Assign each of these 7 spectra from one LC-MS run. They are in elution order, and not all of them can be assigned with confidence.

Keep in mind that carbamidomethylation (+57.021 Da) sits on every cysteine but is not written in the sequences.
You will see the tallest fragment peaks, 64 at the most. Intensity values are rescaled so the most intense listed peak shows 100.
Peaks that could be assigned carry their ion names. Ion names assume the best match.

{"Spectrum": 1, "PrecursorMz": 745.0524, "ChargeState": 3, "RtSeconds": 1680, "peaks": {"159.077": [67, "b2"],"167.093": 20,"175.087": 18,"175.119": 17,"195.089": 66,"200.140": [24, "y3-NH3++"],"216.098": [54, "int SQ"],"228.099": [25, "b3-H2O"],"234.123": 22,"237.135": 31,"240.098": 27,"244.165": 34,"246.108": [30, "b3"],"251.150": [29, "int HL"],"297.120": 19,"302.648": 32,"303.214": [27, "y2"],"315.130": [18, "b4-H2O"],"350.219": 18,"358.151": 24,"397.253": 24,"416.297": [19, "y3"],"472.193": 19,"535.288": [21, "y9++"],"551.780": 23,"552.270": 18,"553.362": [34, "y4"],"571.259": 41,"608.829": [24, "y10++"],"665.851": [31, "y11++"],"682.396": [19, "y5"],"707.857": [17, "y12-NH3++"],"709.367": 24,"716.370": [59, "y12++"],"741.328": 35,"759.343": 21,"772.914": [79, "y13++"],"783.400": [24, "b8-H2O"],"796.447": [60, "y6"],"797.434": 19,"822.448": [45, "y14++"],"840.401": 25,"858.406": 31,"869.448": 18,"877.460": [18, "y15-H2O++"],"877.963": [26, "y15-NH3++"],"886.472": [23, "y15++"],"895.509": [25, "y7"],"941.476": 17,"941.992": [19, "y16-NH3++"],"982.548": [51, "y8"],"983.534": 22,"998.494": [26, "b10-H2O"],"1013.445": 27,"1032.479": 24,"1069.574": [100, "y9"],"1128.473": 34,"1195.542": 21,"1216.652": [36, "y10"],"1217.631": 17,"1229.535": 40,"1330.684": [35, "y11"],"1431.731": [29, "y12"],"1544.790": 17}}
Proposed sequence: TGSSQQVLTNFSSVNEHLRK with an M+1 precursor
Estimated probability: 0.99
Other contenders: -
Bonds covered: 16 of 19 | Protein: Chloride intracellular channel exc 4 (EmuJ_000110300, A0A087VYW9) | Residues: 131-150 | Organism: Echinococcus multilocularis

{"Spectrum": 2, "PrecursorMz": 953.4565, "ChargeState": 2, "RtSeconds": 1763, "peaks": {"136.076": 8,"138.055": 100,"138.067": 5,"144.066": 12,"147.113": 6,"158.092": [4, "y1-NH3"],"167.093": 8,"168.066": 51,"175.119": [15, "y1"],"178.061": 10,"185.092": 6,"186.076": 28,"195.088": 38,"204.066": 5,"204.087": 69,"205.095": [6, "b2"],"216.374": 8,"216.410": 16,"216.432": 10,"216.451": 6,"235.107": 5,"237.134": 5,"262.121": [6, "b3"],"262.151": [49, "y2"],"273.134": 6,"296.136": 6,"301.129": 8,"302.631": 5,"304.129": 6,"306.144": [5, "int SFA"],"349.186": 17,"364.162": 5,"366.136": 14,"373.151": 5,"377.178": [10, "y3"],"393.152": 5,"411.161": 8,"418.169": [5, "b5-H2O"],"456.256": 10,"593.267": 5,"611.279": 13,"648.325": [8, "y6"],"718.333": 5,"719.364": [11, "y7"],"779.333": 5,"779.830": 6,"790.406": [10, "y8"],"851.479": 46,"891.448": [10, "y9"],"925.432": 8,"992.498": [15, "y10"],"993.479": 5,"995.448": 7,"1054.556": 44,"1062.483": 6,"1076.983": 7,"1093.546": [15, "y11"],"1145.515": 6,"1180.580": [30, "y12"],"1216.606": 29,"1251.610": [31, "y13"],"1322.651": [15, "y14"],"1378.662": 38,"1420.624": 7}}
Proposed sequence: FGGSSFAASTTTAATAVDSR with an M+1 precursor
Estimated probability: 0.99
Other contenders: -
Bonds covered: 14 of 19 | Protein: DNA binding SAP (EmuJ_001144550, A0A068YFU4) | Residues: 571-590 | Organism: Echinococcus multilocularis

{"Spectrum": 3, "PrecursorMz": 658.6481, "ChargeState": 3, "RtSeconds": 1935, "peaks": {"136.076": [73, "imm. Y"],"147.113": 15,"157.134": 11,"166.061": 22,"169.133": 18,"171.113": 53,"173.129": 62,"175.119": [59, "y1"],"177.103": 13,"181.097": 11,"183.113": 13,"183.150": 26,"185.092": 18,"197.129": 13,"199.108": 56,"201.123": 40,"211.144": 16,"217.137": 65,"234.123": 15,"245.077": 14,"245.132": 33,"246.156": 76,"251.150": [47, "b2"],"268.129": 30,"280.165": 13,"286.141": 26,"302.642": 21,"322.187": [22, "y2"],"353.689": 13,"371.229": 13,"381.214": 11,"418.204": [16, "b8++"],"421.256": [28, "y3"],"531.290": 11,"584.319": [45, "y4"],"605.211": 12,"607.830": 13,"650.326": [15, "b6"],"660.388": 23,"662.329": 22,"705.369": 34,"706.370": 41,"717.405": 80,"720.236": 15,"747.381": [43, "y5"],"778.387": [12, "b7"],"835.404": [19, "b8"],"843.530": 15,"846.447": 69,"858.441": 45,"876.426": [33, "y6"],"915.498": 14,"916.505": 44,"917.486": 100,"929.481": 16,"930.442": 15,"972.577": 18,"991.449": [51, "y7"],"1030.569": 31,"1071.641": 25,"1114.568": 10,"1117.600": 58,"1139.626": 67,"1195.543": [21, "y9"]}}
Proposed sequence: IHPSSQQGFDEYYVFR with an M+1 precursor
Estimated probability: 0.99
Other contenders: -
Bonds covered: 11 of 15 | Protein: Aldose 1-epimerase (EmuJ_000854000, A0A068YFD3) | Residues: 274-289 | Organism: Echinococcus multilocularis

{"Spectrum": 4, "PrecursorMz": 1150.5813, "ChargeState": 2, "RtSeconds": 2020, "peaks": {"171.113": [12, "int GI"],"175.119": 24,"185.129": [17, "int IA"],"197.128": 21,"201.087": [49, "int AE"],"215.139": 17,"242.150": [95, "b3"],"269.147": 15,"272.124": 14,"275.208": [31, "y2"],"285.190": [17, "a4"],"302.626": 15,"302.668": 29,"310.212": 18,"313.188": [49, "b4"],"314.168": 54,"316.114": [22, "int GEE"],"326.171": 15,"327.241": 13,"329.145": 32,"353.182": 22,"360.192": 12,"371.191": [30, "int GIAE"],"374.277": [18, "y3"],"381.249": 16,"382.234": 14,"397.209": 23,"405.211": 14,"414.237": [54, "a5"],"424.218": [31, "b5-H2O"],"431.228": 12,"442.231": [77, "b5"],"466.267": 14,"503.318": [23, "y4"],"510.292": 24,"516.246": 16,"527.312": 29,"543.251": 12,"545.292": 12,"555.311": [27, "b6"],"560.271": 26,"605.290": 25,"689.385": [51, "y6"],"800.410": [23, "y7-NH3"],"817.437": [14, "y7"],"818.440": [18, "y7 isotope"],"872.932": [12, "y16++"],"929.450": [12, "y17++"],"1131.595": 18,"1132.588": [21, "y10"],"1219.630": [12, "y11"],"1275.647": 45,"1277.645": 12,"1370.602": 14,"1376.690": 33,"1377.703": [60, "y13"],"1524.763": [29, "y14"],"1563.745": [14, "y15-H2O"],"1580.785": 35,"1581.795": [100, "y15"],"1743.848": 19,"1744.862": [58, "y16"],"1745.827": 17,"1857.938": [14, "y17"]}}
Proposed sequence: AGIAELYGFTGSSN[Deamidated]IQGEEVKK with an M+1 precursor
Estimated probability: 0.65
Other contenders: AGIAELYGFTGSSNIQGEEVKK with an M+2 precursor 0.25

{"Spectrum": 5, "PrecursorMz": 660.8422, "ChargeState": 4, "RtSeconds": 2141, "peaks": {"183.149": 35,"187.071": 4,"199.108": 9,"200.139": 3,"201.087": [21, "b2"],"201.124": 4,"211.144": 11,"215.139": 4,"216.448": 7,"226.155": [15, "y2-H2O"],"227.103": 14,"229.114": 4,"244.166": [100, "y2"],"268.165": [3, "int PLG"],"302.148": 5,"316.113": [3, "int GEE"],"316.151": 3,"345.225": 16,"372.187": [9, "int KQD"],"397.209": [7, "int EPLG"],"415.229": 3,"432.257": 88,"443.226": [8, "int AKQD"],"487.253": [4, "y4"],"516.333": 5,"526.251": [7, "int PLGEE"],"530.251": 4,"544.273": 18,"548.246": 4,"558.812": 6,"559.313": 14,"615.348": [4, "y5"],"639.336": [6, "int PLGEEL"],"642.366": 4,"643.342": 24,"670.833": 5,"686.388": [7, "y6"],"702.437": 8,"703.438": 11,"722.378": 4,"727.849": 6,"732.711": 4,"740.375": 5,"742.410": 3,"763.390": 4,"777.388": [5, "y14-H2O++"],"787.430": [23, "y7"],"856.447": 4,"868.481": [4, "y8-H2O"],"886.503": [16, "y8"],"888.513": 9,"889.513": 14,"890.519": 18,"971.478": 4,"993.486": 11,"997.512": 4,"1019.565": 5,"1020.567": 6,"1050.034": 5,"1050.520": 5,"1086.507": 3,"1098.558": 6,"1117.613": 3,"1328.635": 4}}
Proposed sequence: AEPLGEELTKEIDDNVVTAKQDPK with an M+1 precursor
Estimated probability: 0.85
Other contenders: anything else 0.15
Bonds covered: 7 of 23 | Protein: Elongation factor 2 (EmuJ_000865300, A0A068Y960) | Residues: 598-621 | Organism: Echinococcus multilocularis

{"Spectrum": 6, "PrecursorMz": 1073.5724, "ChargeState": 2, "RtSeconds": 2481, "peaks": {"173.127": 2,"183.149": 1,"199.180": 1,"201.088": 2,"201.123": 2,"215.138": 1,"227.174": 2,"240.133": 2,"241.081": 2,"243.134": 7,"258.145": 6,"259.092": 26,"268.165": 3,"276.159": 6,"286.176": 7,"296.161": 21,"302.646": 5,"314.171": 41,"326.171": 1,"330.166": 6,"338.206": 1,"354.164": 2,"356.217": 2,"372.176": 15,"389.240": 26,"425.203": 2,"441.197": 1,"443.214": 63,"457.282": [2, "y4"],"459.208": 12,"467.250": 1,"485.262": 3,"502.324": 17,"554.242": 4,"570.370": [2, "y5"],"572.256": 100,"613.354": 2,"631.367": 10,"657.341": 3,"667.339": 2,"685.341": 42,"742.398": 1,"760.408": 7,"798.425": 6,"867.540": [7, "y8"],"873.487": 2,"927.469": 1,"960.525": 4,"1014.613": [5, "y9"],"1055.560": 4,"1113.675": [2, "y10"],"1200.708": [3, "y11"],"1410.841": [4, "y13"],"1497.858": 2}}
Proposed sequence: AGFAGEDSPISVFPSIIGRPK with an M+1 precursor
Estimated probability: 0.90
Other contenders: -
Bonds covered: 7 of 20 | Protein: Actin (EmuJ_000916000, A0A068YDZ6) | Residues: 18-38 | Organism: Echinococcus multilocularis

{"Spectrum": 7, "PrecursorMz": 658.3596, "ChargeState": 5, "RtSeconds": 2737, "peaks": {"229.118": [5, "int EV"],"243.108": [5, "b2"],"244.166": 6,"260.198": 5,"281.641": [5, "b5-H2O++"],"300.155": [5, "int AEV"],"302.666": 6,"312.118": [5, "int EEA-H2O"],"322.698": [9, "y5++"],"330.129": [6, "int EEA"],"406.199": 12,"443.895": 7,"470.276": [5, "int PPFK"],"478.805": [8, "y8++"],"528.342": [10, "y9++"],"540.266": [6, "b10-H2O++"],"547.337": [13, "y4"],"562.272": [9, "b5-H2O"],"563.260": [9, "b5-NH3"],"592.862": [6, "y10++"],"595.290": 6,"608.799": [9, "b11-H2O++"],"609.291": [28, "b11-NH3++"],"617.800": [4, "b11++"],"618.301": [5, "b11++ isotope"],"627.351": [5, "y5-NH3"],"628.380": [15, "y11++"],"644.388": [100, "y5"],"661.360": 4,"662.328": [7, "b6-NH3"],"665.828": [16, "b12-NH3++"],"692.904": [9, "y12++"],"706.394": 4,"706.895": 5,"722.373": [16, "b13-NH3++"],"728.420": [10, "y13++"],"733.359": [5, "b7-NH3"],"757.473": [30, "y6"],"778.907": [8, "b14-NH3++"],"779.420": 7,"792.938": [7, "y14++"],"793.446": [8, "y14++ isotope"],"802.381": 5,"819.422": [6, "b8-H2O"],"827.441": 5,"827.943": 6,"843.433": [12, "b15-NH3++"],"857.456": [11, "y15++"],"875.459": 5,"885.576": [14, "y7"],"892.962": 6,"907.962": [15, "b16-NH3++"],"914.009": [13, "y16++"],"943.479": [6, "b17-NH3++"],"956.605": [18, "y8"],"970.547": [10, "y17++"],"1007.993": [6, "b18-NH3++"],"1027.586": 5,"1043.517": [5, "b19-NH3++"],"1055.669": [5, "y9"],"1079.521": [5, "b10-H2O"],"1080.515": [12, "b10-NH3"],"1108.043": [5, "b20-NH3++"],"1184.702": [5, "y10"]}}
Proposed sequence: QNVTHVASPYHILLEEAEAEVAKLPPFKR with an M+1 precursor
Estimated probability: 0.99
Other contenders: -
Bonds covered: 16 of 28 | Protein: Inorganic pyrophosphatase (EmuJ_000487400, A0A068Y611) | Residues: 243-271 | Organism: Echinococcus multilocularis

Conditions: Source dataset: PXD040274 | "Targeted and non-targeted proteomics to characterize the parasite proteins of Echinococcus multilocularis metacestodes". Sample from Echinococcus multilocularis. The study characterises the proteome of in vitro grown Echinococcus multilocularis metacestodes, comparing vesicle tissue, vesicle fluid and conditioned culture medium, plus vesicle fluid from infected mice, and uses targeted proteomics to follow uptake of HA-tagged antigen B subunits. Recorded for this sample: material: metacestode vesicle tissue; method: nanoLC C18, Q Exactive, data-dependent label-free. Digestion was done with trypsin. Spectra were acquired by HCD fragmentation.